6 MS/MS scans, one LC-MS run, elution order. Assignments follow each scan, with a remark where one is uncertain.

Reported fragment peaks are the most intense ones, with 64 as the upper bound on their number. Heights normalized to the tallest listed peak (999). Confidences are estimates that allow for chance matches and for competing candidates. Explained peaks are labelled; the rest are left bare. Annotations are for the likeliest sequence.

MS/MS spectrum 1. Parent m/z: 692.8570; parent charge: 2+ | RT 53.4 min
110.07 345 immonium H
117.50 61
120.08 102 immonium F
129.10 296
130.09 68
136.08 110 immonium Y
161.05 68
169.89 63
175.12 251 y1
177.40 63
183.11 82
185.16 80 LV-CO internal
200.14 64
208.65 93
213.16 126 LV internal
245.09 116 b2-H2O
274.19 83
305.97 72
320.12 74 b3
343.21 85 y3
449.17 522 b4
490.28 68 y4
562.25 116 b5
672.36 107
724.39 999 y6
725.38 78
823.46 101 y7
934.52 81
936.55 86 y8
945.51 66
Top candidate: [Acetyl]-YGGELVPHFPAR (90%)
Calculated mass: 1383.6935 Da
Cleavages seen: 7 of 11

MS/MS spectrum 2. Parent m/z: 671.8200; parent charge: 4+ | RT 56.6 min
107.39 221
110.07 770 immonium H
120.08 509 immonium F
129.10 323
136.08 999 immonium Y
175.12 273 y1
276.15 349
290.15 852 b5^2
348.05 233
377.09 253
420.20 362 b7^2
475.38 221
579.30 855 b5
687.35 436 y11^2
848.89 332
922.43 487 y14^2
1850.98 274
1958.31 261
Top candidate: DRVAHMEFC[Carbamidomethyl]YQELC[Carbamidomethyl]QLAAERR picked at isotope +2 (90%)
Calculated mass: 2681.2261 Da
Cleavages seen: 4 of 20

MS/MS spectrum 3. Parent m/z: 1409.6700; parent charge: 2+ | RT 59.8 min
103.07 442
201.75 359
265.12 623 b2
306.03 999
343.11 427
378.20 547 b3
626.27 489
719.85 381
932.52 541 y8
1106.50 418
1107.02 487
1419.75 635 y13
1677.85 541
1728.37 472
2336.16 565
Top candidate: TYLLDGSC[Carbamidomethyl]MVEESGTLESQLEATKR picked at isotope +1 (90%)
Calculated mass: 2816.3208 Da
Cleavages seen: 4 of 24

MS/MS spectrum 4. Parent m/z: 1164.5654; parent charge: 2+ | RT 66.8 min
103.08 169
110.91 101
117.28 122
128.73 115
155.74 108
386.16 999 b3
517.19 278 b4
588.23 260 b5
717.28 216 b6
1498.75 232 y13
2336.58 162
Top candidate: [Acetyl]-VEDMAELTC[Carbamidomethyl]LNEASVLHNLK (40%)

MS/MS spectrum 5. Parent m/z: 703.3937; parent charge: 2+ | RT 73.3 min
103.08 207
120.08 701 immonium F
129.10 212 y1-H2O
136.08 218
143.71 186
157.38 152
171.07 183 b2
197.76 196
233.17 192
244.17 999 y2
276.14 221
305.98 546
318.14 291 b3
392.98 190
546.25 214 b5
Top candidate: [Acetyl]-AGFLDLKDFLPK (35%)

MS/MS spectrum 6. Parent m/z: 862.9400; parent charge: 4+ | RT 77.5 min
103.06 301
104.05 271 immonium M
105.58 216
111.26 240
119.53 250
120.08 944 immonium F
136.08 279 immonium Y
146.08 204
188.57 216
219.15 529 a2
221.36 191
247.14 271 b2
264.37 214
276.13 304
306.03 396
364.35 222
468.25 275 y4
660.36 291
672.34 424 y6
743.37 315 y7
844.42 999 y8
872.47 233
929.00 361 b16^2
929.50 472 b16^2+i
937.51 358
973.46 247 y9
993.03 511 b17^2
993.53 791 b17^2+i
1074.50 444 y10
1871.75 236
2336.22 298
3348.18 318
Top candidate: FVAELWKDVDRIVGLDQVTGMTETAFGSAYK picked at isotope +2 (90%)
Calculated mass: 3445.7228 Da
Cleavages seen: 9 of 30

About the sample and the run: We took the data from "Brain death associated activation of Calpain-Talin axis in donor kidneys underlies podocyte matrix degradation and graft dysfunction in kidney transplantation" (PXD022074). The sample material stems from Homo sapiens. Conditions of this sample: run type: fraction series; material: kidney cortex biopsy, pooled; fraction: gel slice 04. Enzyme: trypsin. Instrument used: Q Exactive HF.